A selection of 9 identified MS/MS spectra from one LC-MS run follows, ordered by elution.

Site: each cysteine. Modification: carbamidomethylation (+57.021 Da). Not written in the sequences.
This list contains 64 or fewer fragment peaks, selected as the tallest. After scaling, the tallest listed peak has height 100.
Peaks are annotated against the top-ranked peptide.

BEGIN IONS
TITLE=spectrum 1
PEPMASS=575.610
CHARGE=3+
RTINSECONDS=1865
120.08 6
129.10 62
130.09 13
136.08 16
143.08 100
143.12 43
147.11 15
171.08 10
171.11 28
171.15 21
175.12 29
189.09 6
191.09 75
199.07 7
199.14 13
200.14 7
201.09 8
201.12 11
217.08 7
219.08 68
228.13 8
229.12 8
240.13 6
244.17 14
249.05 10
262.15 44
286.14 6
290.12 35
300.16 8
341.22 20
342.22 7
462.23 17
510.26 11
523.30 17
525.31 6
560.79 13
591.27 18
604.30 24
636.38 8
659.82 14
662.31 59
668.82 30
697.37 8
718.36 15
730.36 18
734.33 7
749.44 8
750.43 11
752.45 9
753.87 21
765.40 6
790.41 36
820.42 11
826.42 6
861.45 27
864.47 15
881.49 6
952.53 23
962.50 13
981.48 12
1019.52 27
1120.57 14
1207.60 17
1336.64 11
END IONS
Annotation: 175.12 y1+, 262.15 y2+, 462.23 y4+, 591.27 y5+, 662.31 y6+, 790.41 y7+, 861.45 y8+, 962.50 y9+, 1019.52 y10+, 510.26 y10++, 1120.57 y11+, 560.79 y11++, 1207.60 y12+, 604.30 y12++, 1336.64 y13+, 668.82 y13++, 718.36 y14++, 753.87 y15++, 219.08 b2+, 290.12 b3+, 659.82 y13-H2O++, 191.09 a2+, 143.12 internal AV-CO, 171.08 internal ST-H2O, 171.11 internal AV, 189.09 internal ST, 199.07 internal ES-H2O, 200.14 internal AK, 201.09 internal AE, 201.12 internal VE-CO, 217.08 internal ES, 229.12 internal VE, 300.16 internal AVE
Best hit: SMAVESTGTAKAEAESR
Estimated probability: 99%
Modified residues: none
Chemical formula: C68H117N21O29S
Order taken from the database: S1-M2, A14-E15

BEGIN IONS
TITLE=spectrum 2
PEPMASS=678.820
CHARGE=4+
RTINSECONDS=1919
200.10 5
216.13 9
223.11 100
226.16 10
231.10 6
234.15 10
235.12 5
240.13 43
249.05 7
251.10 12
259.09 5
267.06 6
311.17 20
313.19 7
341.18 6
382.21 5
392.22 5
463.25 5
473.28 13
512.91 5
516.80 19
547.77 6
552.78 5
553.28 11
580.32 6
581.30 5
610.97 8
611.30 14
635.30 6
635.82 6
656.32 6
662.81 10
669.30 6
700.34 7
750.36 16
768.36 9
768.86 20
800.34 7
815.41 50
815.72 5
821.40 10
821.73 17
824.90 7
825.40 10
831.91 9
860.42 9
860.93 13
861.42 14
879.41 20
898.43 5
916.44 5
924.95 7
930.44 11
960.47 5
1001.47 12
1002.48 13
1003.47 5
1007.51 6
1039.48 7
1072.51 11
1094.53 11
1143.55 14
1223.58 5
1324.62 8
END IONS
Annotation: 234.15 y2+, 392.22 y4+, 463.25 y5+, 750.36 y8+, 879.41 y9+, 1007.51 y10+, 1094.53 y11+, 547.77 y11++, 1223.58 y12+, 1324.62 y13+, 662.81 y13++, 831.91 y17++, 821.40 y24+++, 251.10 b2+, 216.13 y2-H2O+, 1001.47 b19-H2O++, 223.11 a2+, 240.13 internal PAA, 341.18 internal PKD, 821.73 y24+++ 13C
Best hit: SYEESNPKDPAAVTESKEGTEASASK
Estimated probability: 90%
Modified residues: none
Chemical formula: C112H178N30O48
Order taken from the database: S1-Y2, E3-D9, P10-V13, G19-E21, S23-A24, S25-K26

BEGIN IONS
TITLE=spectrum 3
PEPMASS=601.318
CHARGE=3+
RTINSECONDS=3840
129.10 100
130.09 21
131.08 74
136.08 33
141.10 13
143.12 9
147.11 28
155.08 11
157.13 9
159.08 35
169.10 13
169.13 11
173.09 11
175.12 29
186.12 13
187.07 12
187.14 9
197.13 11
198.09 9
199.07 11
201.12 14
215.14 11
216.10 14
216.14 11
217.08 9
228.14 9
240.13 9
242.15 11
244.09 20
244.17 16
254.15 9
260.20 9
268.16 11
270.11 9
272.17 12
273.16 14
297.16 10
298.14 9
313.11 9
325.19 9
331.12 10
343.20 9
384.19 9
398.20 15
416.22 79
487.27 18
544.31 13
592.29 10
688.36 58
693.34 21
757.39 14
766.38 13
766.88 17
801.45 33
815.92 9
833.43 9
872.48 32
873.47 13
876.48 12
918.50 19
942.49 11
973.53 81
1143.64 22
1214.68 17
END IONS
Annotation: 147.11 y1+, 416.22 y4+, 544.31 y5+, 688.36 y7+, 801.45 y8+, 872.48 y9+, 973.53 y10+, 487.27 y10++, 1143.64 y12+, 1214.68 y13+, 159.08 b2+, 216.10 b3+, 129.10 y1-H2O+, 130.09 y1-NH3+, 398.20 y4-H2O+, 198.09 b3-H2O+, 131.08 a2+, 155.08 internal PG, 173.09 internal TA, 186.12 internal GK, 187.07 internal GE, 187.14 internal IT-CO, 197.13 internal IT-H2O, 199.07 internal ES-H2O, 201.12 internal IS, 215.14 internal IT, 217.08 internal ES, 228.14 internal VAG, 242.15 internal AGI, 244.09 internal GGE, 270.11 internal PGD, 273.16 internal SGK, 331.12 internal GGES, 343.20 internal AGIT
Best hit: SAGGESVAGITAISGKPGDK
Estimated probability: 99%
Modified residues: none
Chemical formula: C75H128N22O29
Order taken from the database: S1-A2, G4-V7, G9-I10, S14-G15, P17-D19

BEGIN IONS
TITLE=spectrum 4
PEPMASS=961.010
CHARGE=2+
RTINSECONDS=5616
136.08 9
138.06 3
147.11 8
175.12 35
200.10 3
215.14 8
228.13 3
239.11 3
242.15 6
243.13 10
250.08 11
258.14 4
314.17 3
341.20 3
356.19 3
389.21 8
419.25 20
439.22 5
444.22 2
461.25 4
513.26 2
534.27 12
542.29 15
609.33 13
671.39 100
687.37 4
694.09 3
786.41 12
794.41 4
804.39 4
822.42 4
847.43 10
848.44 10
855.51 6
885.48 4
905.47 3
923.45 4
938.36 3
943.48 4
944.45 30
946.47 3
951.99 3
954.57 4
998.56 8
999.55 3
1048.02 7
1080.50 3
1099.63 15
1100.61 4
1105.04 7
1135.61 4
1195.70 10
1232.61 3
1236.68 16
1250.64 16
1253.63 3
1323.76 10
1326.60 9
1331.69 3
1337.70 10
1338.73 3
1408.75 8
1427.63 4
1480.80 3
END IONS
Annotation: 175.12 y1+, 461.25 y4+, 671.39 y6+, 786.41 y7+, 885.48 y8+, 998.56 y9+, 1099.63 y10+, 1236.68 y11+, 1337.70 y12+, 1408.75 y13+, 243.13 b2+, 314.17 b3+, 513.26 b5+, 822.42 b8+, 923.45 b9+, 1135.61 b11+, 1250.64 b12+, 444.22 y4-NH3+, 804.39 b8-H2O+, 1232.61 b12-H2O+, 215.14 a2+, 794.41 a8+, 951.99 prec-H2O++, 200.10 internal AQ, 239.11 internal TH
Best hit: LEAQAATHTLVDPITGQR
Estimated probability: 99%
Modified residues: none
Chemical formula: C82H137N25O28
Order taken from the database: L1-E2, Q4-A5, P13-I14, T15-Q17

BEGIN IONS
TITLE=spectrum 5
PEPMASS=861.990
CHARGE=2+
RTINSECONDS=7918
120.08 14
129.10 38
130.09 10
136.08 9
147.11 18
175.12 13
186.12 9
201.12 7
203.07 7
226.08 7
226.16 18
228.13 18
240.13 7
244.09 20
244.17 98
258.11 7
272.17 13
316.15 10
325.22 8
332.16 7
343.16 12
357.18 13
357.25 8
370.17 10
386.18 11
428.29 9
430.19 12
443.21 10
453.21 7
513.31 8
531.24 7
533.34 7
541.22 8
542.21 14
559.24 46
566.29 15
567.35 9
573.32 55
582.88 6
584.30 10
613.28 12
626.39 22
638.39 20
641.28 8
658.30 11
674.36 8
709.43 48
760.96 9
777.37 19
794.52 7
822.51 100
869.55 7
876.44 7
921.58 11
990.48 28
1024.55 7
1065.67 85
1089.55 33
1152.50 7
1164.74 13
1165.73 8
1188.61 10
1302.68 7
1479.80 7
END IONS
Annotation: 147.11 y1+, 244.17 y2+, 357.25 y3+, 428.29 y4+, 869.55 y8+, 1065.67 y10+, 533.34 y10++, 1164.74 y11+, 582.88 y11++, 760.96 y14++, 203.07 b2+, 316.15 b3+, 430.19 b4+, 559.24 b5+, 658.30 b6+, 1479.80 b14+, 129.10 y1-H2O+, 130.09 y1-NH3+, 226.16 y2-H2O+, 638.39 y12-H2O++, 541.22 b5-H2O+, 542.21 b5-NH3+, 641.28 b6-NH3+, 531.24 a5+, 325.22 internal PVK, 343.16 internal DLN, 357.18 internal LNE, 567.35 internal PVKEL
Best hit: SDLNEVPVKELAALPK
Estimated probability: 99%
Modified residues: none
Chemical formula: C77H131N19O25
Order taken from the database: S1-D2, P7-V8, K9-A12

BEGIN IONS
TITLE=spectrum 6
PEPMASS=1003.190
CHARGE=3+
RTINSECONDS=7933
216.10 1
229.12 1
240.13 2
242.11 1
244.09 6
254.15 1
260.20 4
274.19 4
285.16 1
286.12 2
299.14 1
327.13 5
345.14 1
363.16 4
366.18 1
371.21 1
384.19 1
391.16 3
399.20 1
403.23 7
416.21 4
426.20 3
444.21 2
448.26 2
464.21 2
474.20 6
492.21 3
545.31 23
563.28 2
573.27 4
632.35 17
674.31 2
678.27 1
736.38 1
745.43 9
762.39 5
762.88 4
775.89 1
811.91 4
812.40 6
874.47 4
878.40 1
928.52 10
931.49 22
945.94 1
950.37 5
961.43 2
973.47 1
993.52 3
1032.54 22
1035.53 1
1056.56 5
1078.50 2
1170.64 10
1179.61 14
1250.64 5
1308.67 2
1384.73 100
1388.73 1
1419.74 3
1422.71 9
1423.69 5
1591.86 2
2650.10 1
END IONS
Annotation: 260.20 y2+, 448.26 y4+, 545.31 y5+, 632.35 y6+, 745.43 y7+, 874.47 y8+, 931.49 y9+, 1032.54 y10+, 1179.61 y11+, 1422.71 b27-NH3++, 242.11 internal SPG, 286.12 internal PGM
Best hit: [Acetyl]-PKIAVAAQNCYKVTNGAFTGEISPGMIK
Estimated probability: 90%
Modified residues: acetylation on the N-terminus
Chemical formula: C133H215N35O40S2
Order taken from the database: P1-A17, G25-M26, I27-K28

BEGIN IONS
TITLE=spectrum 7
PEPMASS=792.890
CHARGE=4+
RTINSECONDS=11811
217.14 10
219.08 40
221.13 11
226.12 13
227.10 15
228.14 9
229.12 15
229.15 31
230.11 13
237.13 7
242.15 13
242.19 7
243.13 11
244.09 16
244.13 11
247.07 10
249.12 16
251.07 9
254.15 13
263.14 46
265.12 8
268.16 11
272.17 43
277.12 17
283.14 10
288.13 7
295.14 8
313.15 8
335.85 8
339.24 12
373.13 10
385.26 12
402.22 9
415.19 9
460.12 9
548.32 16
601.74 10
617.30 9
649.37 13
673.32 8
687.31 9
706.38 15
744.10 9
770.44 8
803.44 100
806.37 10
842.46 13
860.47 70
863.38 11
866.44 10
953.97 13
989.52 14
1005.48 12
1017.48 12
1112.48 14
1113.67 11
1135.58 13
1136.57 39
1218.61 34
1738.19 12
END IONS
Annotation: 272.17 y2+, 385.26 y3+, 548.32 y4+, 649.37 y5+, 706.38 y6+, 803.44 y7+, 402.22 y7++, 860.47 y8+, 989.52 y9+, 1136.57 y10+, 953.97 y17++, 229.12 b2+, 863.38 b7+, 842.46 y8-H2O+, 228.14 internal VAG, 244.09 internal AGD, 313.15 internal GPGT
Best hit: LDFEDKDGDKVVAGDEWLFEGPGTYIPR
Estimated probability: 90%
Modified residues: none
Chemical formula: C144H210N34O47
Order taken from the database: L1-D2, F3-D7, G8-V11, V12-L18, P27-R28

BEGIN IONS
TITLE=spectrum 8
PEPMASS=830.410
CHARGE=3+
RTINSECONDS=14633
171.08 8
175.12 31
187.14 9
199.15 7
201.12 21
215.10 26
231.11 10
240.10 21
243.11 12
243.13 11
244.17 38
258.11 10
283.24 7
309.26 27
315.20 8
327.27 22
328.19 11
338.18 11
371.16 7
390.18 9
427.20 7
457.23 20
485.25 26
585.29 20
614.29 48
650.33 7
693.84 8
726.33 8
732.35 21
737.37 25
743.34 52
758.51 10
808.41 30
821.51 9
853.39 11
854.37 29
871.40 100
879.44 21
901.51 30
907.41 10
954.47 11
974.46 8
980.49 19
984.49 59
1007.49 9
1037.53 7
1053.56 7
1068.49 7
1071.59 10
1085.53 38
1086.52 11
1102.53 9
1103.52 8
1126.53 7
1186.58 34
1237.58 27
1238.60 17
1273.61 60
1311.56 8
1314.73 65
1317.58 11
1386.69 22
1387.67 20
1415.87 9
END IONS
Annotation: 175.12 y1+, 338.18 y2+, 485.25 y3+, 243.13 y3++, 614.29 y4+, 743.34 y5+, 871.40 y6+, 984.49 y7+, 1085.53 y8+, 1186.58 y9+, 1273.61 y10+, 1386.69 y11+, 693.84 y11++, 215.10 b2+, 328.19 b3+, 457.23 b4+, 585.29 b5+, 732.35 b6+, 974.46 b8+, 1102.53 b9+, 853.39 y6-H2O+, 854.37 y6-NH3+, 427.20 y6-H2O++, 1068.49 y8-NH3+, 1007.49 y16-H2O++, 201.12 internal LS, 240.10 internal EQ-H2O, 243.11 internal NQ, 258.11 internal EQ, 390.18 internal QFN
Best hit: VDLEQFNQQLSTTIQEEFYR picked at isotope +1
Estimated probability: 90%
Modified residues: none
Chemical formula: C110H166N28O38
Order taken from the database: V1-D2, N7-Q8

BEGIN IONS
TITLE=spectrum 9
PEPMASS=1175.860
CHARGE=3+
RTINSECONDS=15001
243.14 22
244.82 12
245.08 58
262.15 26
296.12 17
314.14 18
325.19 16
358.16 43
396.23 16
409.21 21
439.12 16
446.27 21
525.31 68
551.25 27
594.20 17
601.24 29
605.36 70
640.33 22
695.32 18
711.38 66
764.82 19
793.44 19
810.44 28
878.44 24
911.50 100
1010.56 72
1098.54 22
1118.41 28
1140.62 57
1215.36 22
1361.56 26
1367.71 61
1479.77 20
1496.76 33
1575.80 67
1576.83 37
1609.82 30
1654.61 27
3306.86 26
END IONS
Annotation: 525.31 y4+, 640.33 y5+, 711.38 y6+, 810.44 y7+, 911.50 y8+, 1010.56 y9+, 1367.71 y12+, 1496.76 y13+, 1609.82 y14+, 314.14 b3+, 601.24 b6+, 1118.41 b11+, 1654.61 b15+, 296.12 b3-H2O+, 243.14 internal LE, 245.08 internal DE
Best hit: DPTTGETDDEGYEDEYVLEDLEVTVADHIQK
Estimated probability: 90%
Modified residues: none
Chemical formula: C150H225N35O63
Order taken from the database: D1-T3, T4-E6, T7-G11, Y12-E15, Y16-V17, D20-E22, H28-K31

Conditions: In terms of species, the sample is from Homo sapiens. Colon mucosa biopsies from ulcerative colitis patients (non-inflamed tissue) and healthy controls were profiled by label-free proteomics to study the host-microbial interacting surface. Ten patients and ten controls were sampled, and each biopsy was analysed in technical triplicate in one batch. Sample details: material: colon mucosa biopsy (sigmoid); clinical group: ulcerative colitis (non-inflamed tissue); method: nanoLC C18, Q Exactive Plus, positive DDA, label-free. Fragmentation mode: HCD.